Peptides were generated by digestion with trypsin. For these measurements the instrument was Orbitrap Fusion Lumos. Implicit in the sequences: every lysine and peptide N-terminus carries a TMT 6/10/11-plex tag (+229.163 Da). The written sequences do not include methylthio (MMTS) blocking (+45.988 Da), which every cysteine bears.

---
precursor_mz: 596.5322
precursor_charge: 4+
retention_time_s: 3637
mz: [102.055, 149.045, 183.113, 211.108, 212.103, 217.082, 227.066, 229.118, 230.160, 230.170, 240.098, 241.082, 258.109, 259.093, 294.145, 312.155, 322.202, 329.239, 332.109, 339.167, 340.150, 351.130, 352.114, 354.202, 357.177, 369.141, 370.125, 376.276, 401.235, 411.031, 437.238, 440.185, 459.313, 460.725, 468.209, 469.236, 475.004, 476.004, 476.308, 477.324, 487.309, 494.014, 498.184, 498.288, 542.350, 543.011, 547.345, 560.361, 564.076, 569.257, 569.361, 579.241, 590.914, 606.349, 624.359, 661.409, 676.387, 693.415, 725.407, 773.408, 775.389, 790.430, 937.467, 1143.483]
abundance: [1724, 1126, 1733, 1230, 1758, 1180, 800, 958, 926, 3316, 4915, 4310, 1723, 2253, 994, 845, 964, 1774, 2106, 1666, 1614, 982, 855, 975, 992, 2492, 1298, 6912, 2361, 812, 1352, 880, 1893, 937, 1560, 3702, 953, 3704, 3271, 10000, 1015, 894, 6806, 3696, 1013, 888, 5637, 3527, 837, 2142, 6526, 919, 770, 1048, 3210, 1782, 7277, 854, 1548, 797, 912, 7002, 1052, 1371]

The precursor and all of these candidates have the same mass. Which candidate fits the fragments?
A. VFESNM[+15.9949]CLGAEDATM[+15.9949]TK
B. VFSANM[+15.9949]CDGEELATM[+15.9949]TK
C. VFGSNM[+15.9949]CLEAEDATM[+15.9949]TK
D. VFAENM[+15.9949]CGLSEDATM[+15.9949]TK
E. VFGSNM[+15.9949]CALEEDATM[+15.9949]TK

Choose D, VFAENM[+15.9949]CGLSEDATM[+15.9949]TK. Matched b and y ion counts: 6 for A, 6 for B, 6 for C, 11 for D and 6 for E.

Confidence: 0.99
Matched peaks:
- imm E, 102.055
- y2-H2O++, 230.160
- intact tag, 230.170
- b1+, 329.239
- internal SED, 332.109
- y4-H2O++, 354.202
- y1+, 376.276
- y2-H2O+, 459.313
- b2+, 476.308
- y2+, 477.324
- b3+, 547.345
- y3-CH4SO+, 560.361
- y3-H2O+, 606.349
- y3+, 624.359
- y4-CH4SO+, 661.409
- b4+, 676.387
- y4+, 725.407
- b5-NH3+, 773.408
- b5+, 790.430
- b6+, 937.467
- b8+, 1143.483